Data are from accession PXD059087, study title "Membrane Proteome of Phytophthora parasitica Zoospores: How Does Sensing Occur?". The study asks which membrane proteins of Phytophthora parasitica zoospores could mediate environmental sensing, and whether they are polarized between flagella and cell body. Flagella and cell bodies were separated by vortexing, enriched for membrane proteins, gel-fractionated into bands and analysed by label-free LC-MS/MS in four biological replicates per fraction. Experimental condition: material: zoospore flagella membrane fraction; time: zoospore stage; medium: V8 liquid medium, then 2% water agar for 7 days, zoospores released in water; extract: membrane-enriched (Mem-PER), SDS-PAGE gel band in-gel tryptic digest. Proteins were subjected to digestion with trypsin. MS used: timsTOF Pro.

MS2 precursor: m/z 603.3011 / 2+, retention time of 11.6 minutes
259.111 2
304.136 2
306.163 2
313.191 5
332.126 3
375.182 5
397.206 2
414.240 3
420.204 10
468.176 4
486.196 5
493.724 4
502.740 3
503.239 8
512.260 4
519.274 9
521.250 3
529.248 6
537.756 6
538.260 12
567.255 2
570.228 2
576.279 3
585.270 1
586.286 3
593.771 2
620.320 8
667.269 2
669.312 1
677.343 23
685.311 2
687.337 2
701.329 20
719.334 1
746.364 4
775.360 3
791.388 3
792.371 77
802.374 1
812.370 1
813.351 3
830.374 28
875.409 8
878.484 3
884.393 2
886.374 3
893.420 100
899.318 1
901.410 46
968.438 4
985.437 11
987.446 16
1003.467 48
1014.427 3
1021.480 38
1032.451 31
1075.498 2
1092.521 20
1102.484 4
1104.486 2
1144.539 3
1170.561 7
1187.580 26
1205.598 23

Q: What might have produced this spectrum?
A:
1. LAQTN(deam)GTVNMR | very strong, 99%

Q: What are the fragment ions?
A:
893.420: y8
792.371: y7
1003.467: y9-H2O
1021.480: y9
1205.598: parent
677.343: y6
1092.521: y10
420.204: y3
519.274: y4
620.320: y5
875.409: y8-H2O
537.756: y10-H2O++
313.191: b3
414.240: b4
586.286: b6
306.163: y2
397.206: b4-NH3
1075.498: y10-NH3
687.337: b7